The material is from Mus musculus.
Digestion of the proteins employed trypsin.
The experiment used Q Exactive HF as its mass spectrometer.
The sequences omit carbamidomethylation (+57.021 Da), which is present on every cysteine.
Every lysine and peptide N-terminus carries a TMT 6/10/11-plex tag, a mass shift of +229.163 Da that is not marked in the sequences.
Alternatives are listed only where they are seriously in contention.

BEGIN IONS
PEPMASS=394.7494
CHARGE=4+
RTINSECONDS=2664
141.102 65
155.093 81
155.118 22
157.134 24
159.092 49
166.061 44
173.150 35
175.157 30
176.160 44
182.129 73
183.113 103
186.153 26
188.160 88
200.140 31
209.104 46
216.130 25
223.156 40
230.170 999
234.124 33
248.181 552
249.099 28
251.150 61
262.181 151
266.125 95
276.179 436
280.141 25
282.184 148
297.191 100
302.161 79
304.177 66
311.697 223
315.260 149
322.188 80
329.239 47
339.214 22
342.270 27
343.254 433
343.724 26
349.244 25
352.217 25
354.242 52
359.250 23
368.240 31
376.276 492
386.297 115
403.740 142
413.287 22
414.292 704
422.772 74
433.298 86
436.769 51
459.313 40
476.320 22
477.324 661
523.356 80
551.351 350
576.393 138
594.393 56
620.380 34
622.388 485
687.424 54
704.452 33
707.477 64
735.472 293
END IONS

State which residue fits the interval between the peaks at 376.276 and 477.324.
A gap of 101.048 fits threonine (T), residue mass 101.048.

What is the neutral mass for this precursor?
In daltons, 1574.968, from (m/z − 1.00728) × 4.

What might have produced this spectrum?
LAHAIHQVTK
Probability correct: 99%

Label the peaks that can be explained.
209.10 [internal AH]; 223.16 [internal IH-28]; 230.17 [cleaved tag]; 251.15 [internal IH]; 266.13 [internal HQ]; 276.18 [b3(2+)]; 280.14 [internal AHA]; 311.70 [b4(2+)]; 315.26 [a1]; 322.19 [internal HAI]; 343.25 [b1]; 343.72 [y4-18(2+)]; 359.25 [y1-17]; 368.24 [b5(2+)]; 376.28 [y1]; 386.30 [a2]; 414.29 [b2]; 436.77 [b6(2+)]; 459.31 [y2-18]; 477.32 [y2]; 523.36 [a3]; 551.35 [b3]; 576.39 [y3]; 594.39 [a4]; 622.39 [b4]; 687.42 [y4-17]; 704.45 [y4]; 707.48 [a5]; 735.47 [b5]

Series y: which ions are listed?
y1, y2, y3 and y4.